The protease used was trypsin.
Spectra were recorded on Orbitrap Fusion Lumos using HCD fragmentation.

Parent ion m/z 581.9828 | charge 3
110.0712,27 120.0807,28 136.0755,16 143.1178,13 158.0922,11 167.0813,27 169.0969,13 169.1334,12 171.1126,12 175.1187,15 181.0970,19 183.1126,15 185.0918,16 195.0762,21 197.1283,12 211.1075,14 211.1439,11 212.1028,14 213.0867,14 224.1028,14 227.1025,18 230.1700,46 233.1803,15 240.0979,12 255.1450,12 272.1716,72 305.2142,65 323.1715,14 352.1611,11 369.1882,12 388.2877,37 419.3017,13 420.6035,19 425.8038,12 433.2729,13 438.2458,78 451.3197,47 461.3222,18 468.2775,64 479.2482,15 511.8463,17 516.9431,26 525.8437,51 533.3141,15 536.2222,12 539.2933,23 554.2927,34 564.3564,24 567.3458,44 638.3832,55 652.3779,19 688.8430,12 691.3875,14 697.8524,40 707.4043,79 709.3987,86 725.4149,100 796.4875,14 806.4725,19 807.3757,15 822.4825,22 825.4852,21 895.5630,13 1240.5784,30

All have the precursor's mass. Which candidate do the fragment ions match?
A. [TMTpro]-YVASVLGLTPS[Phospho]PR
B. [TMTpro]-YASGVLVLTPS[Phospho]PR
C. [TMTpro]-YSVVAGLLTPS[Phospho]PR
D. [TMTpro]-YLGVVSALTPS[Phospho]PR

[TMTpro]-YVASVLGLTPS[Phospho]PR, option A. Matched b and y fragment ions: 8 for A, 4 for B, 4 for C and 5 for D.

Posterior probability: 99%
Peaks accounted for: 136.0755 [immonium Y]; 143.1178 [internal VA-CO]; 158.0922 [y1-NH3]; 171.1126 [internal VA]; 175.1187 [y1]; 255.1450 [y2-NH3]; 272.1716 [y2]; 305.2142 [whole tag]; 438.2458 [y4-H3PO4]; 468.2775 [b1]; 536.2222 [y4]; 539.2933 [y5-H3PO4]; 567.3458 [b2]; 638.3832 [b3]; 652.3779 [y6-H3PO4]; 707.4043 [b4-H2O]; 709.3987 [y7-H3PO4]; 725.4149 [b4]; 806.4725 [b5-H2O]; 807.3757 [y7]; 822.4825 [y8-H3PO4]